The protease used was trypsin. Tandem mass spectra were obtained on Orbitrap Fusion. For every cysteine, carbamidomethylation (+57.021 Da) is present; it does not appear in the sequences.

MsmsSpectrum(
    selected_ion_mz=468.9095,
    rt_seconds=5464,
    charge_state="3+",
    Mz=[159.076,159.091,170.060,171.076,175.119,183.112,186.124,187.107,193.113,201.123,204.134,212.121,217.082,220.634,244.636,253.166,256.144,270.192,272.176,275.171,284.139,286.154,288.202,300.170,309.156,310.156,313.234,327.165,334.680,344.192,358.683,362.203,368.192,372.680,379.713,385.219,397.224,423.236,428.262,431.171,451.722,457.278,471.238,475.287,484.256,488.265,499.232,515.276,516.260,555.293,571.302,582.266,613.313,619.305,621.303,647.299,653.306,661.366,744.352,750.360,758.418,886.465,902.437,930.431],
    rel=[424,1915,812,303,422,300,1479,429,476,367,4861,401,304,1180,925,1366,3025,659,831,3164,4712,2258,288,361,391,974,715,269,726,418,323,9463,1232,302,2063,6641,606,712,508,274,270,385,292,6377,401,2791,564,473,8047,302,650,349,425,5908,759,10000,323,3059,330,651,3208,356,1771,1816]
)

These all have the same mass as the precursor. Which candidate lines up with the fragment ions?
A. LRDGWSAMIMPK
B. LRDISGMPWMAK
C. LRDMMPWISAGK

Best fit: C

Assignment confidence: secure
Interpreted peaks:
159.076	int(SA)
159.091	imm W
183.112	int(IS-18)
186.124	y2-18
187.107	y2-17
193.113	b3(2+)
201.123	int(IS)
204.134	y2
253.166	b2-17
256.144	int(PW-28)
270.192	b2
272.176	int(WI-28)
275.171	y3
284.139	int(PW)
300.170	int(WI)
344.192	y4-18
362.203	y4
368.192	b3-17
372.680	b6(2+)
379.713	y7(2+)
385.219	b3
397.224	int(PWI)
457.278	y5-18
475.287	y5
484.256	int(PWIS)
488.265	a4
499.232	b4-17
516.260	b4
555.293	int(PWISA)
619.305	a5
647.299	b5
661.366	y6
744.352	b6
758.418	y7
902.437	a7
930.431	b7